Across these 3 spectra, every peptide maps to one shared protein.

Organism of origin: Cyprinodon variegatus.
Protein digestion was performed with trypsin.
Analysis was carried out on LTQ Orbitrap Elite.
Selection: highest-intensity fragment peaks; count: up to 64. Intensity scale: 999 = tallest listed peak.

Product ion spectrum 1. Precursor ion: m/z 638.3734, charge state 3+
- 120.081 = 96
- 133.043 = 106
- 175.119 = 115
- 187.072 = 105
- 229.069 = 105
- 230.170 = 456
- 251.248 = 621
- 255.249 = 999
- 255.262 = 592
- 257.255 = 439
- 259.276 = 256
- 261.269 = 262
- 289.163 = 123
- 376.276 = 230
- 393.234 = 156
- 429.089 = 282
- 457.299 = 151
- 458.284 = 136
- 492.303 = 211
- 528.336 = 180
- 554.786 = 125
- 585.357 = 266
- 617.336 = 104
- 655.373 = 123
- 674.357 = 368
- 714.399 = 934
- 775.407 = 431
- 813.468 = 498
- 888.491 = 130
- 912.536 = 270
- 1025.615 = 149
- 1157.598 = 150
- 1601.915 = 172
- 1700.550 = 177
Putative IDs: {"[TMT6plex]-NIAGEVVLITGAGSGIGR": 0.99}
Fragment ions: [(175.119, "y1"), (230.170, "cleaved tag"), (457.299, "b2"), (528.336, "b3"), (585.357, "b4"), (617.336, "y7"), (674.357, "y8"), (714.399, "b5"), (775.407, "y9"), (813.468, "b6"), (888.491, "y10"), (912.536, "b7"), (1025.615, "b8")]

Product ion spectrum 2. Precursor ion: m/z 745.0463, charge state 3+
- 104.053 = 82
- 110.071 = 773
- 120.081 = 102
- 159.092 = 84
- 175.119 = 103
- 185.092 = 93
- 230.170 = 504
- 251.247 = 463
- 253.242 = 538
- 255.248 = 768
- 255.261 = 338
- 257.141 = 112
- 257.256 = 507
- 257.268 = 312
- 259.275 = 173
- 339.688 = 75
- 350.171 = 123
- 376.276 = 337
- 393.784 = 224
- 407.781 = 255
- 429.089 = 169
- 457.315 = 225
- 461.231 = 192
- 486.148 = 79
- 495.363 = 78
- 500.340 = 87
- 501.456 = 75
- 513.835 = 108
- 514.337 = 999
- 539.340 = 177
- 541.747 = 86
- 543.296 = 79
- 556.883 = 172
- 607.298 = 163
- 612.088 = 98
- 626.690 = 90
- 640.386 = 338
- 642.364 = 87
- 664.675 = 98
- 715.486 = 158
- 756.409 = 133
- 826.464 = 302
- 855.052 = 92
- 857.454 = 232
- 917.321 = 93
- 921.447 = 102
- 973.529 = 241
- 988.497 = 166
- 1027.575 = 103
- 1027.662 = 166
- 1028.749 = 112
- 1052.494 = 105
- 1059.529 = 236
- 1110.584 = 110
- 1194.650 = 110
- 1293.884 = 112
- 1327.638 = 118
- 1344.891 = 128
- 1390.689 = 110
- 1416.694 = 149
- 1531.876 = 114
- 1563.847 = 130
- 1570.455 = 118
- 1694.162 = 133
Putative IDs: {"[TMT6plex]-TM[Oxidation]EVNTMAHFWTYK[TMT6plex]": 0.99}
Fragment ions: [(104.053, "imm. M"), (110.071, "imm. H"), (120.081, "imm. F"), (159.092, "imm. W"), (230.170, "cleaved tag"), (376.276, "y1"), (539.340, "y2"), (543.296, "b3-64"), (607.298, "b3"), (640.386, "y3"), (642.364, "b4-64"), (756.409, "b5-64"), (826.464, "y4"), (857.454, "b6-64"), (921.447, "b6"), (973.529, "y5"), (988.497, "b7-64"), (1052.494, "b7"), (1059.529, "b8-64"), (1110.584, "y6")]

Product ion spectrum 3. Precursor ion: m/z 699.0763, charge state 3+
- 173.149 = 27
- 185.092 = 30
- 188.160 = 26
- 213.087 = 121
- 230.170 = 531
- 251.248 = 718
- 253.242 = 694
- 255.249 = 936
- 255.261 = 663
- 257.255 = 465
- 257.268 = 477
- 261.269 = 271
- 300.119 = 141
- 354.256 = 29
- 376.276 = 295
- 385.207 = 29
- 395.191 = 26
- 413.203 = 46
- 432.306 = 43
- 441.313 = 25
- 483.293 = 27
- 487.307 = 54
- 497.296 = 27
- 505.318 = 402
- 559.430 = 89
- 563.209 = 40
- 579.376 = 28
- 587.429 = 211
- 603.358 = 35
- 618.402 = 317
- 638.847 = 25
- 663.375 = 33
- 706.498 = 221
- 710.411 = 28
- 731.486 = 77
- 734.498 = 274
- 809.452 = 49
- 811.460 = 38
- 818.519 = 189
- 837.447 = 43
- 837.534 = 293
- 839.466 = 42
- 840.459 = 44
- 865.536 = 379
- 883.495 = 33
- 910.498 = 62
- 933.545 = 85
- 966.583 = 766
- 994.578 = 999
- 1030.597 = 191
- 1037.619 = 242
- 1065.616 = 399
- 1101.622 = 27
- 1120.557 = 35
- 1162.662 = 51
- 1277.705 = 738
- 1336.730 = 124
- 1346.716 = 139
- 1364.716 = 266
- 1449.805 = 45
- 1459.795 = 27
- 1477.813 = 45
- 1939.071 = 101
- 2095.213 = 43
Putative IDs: {"[TMT6plex]-K[TMT6plex]FMEAPDSLIEK[TMT6plex]": 0.99}
Fragment ions: [(185.092, "int PD-28"), (213.087, "int PD"), (230.170, "cleaved tag"), (300.119, "int PDS"), (376.276, "y1"), (413.203, "int PDSL"), (487.307, "y2-18"), (505.318, "y2"), (559.430, "a1"), (587.429, "b1"), (618.402, "y3"), (706.498, "a2"), (731.486, "y4"), (734.498, "b2"), (818.519, "y5"), (837.534, "a3"), (865.536, "b3"), (933.545, "y6"), (966.583, "a4"), (994.578, "b4"), (1030.597, "y7"), (1037.619, "a5"), (1065.616, "b5"), (1162.662, "b6"), (1277.705, "b7"), (1336.730, "a8"), (1346.716, "b8-18"), (1364.716, "b8"), (1459.795, "b9-18"), (1477.813, "b9"), (2095.213, "precursor")]

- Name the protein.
  Short chain dehydrogenase/reductase family 16C, member 5a (A0A3Q2DGL0).

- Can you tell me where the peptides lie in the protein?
  NIAGEVVLITGAGSGIGR (33-50), KFMEAPDSLIEK (129-140), TMEVNTMAHFWTYK (141-154).

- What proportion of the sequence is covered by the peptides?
  The covered part amounts to 44 of 306 residues (14%).